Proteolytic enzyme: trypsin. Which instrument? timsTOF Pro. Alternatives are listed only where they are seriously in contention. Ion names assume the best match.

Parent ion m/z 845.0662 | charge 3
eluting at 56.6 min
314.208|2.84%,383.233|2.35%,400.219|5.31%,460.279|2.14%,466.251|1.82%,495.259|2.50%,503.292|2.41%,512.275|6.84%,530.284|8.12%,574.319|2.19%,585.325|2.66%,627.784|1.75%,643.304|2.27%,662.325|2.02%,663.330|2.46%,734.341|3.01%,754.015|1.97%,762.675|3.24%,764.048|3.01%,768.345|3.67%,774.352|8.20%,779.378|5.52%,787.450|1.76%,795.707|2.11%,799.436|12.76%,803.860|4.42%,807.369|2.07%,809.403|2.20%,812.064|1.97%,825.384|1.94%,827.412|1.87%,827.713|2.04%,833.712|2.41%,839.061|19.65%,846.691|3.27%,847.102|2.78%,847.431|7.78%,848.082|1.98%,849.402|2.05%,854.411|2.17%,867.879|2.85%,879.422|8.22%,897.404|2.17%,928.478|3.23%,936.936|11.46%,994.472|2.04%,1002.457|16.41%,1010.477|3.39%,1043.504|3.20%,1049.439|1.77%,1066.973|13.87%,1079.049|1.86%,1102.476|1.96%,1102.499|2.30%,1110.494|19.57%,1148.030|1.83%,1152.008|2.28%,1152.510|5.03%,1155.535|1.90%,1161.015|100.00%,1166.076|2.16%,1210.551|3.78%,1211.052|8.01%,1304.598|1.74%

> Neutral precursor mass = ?
That works out to 2532.177 Da: (m/z − 1.00728) × 3.

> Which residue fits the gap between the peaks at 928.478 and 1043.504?
The interval measures 115.026 and matches aspartate (D), residue mass 115.027.

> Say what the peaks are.
460.28 -> y4; 574.32 -> y5; 799.44 -> y7; 400.22 -> y7²⁺; 928.48 -> y8; 1043.50 -> y9; 779.38 -> y13²⁺; 879.42 -> y15²⁺; 936.94 -> y16²⁺; 1002.46 -> y17²⁺; 1066.97 -> y18²⁺; 1110.49 -> y19²⁺; 1161.02 -> y20²⁺; 774.35 -> y20³⁺; 1210.55 -> y21²⁺; 807.37 -> y21³⁺; 314.21 -> b3; 530.28 -> b5; 1304.60 -> b12; 867.88 -> b15²⁺; 1152.01 -> y20-H2O²⁺; 1152.51 -> y20-NH3²⁺; 383.23 -> b4-H2O; 512.28 -> b5-H2O; 839.06 -> prec-H2O³⁺; 1211.05 -> y21²⁺ M+1

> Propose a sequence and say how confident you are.
LVTSEMDAEAEKWDEPQNEIAK
Chance of being right: 0.99
Competing matches: none in contention